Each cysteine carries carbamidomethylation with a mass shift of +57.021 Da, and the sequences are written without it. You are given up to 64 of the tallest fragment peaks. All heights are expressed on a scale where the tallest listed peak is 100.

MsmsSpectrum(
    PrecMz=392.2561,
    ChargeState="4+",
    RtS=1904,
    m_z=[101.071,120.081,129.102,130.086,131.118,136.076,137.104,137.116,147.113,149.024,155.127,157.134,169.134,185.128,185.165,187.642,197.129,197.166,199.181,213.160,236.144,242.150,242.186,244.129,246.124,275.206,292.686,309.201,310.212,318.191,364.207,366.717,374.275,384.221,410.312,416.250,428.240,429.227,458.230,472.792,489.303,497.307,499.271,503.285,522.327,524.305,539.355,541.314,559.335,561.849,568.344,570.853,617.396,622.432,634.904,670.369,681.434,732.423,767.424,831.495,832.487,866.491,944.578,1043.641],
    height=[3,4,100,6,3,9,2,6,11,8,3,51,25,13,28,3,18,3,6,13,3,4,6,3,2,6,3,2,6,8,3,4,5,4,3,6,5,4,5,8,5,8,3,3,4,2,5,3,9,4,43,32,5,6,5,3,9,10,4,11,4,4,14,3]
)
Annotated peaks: 147.113: y1, 275.206: y2, 374.275: y3, 187.642: y3++, 489.303: y4, 617.396: y5, 309.201: y5++, 732.423: y6, 366.717: y6++, 831.495: y7, 416.250: y7++, 944.578: y8, 472.792: y8++, 1043.641: y9, 522.327: y9++, 570.853: y10++, 634.904: y11++, 185.128: b2, 622.432: b6, 539.355: b10++, 129.102: y1-H2O, 130.086: y1-NH3, 561.849: y10-H2O++, 157.134: a2, 310.212: internal-PVI, 524.305: internal-PVIVD
Putative peptide: AIIKPVIVDKDVKK (confidence 99%)
Molecular formula: C73H132N18O19 | Intensity explained: 54% | Bonds covered: 12 of 13 | Source protein: Leucine zipper protein 1 (LUZP1, Q86V48) | Order not shown by the fragments: A1-I2

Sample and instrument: Sample organism: Homo sapiens. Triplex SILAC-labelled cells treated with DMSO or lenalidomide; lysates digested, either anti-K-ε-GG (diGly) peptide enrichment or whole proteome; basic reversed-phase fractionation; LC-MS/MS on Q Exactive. Sample conditions: extract: whole proteome; method: triplex SILAC (light/medium/heavy), basic reversed-phase fractionation, Q Exactive; silac mix: light DMSO, medium lenalidomide 1 uM, heavy lenalidomide 10 uM; fraction: 08. enzyme=trypsin. Fragmentation was done with HCD.